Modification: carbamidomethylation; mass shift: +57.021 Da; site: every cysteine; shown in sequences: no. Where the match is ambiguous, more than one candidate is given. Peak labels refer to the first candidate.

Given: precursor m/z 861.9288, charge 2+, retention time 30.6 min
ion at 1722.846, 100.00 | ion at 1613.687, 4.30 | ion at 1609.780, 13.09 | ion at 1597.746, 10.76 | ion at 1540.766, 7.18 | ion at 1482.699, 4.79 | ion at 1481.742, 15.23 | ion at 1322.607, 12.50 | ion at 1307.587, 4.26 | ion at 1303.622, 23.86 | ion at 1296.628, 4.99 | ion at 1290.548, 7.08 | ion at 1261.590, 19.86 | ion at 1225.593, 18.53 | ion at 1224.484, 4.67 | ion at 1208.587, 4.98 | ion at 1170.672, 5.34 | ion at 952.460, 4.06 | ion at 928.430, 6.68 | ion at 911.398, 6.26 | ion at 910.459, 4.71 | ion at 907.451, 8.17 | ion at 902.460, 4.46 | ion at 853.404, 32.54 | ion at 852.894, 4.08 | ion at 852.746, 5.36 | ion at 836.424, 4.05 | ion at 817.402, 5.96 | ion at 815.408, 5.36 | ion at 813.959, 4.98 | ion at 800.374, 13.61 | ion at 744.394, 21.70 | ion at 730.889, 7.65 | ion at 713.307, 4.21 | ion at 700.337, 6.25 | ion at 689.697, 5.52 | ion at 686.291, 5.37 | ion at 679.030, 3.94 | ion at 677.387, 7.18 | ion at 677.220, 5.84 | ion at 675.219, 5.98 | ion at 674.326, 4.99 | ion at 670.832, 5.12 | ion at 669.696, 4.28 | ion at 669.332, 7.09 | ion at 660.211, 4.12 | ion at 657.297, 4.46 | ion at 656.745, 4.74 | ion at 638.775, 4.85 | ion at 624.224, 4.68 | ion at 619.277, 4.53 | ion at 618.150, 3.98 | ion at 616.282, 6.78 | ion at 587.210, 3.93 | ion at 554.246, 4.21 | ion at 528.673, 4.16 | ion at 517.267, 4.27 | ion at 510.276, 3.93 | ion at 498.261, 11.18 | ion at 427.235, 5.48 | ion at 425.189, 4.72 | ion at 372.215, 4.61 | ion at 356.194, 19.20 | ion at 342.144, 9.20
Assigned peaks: {"y5+": 517.267, "y7+": 744.394, "y8+": 907.451, "y11+": 1225.593, "y12+": 1296.628, "y15+": 1609.780, "b3+": 356.194, "b4+": 427.235, "b5+": 498.261, "b7+": 669.332, "y11-NH3+": 1208.587, "b12-H2O+": 1303.622, "b15-H2O++": 815.408, "p-NH3++": 853.404, "p+": 1722.846}
Match: LQNAAGNFYINDKPTG
P(correct): 99%
Mods: none | Formula: C76H115N21O25 | Calculated mass: 1721.8373 Da | Backbone bonds with an ion: 8 of 15

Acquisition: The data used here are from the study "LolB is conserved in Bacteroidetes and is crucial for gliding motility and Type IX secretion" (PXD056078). In terms of species, the sample is from Flavobacterium johnsoniae. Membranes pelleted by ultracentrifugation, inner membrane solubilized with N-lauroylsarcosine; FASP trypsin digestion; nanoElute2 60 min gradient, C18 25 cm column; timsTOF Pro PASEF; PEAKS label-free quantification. Cleaved with trypsin. Measurements were performed with timsTOF Pro as the instrument.